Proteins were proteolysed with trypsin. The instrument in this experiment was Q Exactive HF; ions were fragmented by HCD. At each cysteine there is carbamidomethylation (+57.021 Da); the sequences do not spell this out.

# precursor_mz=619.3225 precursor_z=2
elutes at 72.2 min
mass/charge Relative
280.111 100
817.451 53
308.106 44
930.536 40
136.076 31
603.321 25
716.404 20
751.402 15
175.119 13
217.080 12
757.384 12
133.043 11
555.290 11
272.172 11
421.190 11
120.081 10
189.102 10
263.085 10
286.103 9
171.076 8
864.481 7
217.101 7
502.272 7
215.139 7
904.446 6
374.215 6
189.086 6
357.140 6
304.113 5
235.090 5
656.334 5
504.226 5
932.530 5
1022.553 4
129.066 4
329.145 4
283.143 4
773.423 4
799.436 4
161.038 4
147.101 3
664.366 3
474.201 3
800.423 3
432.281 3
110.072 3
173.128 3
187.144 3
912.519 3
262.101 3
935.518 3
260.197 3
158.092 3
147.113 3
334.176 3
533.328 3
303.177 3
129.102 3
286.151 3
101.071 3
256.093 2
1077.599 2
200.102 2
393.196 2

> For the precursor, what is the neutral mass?
The expression (m/z − 1.00728) × 2 evaluates to 1236.630 Da.

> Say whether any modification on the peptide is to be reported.
No, there is none to report.

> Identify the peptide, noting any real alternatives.
CFITLTQAQR
Match confidence: very high

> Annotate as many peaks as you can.
175.12 → y1
303.18 → y2
374.22 → y3
502.27 → y4
603.32 → y5
716.40 → y6
817.45 → y7
930.54 → y8
1077.60 → y9
308.11 → b2
421.19 → b3
158.09 → y1-NH3
286.15 → y2-NH3
799.44 → y7-H2O
800.42 → y7-NH3
912.52 → y8-H2O
504.23 → b4-H2O
133.04 → a1
280.11 → a2
393.20 → a3
187.14 → int IT-CO
200.10 → int QA
215.14 → int IT
101.07 → imm Q
120.08 → imm F
Probably mixed in: TDSALSMTTALK/2 at m/z 619.82, with y1 147.11, b2 217.08, y2 260.20, b3 304.11, y4 432.28, y5 533.33, y6 664.37, y7 751.40, y8 864.48, y9 935.52, y10 1022.55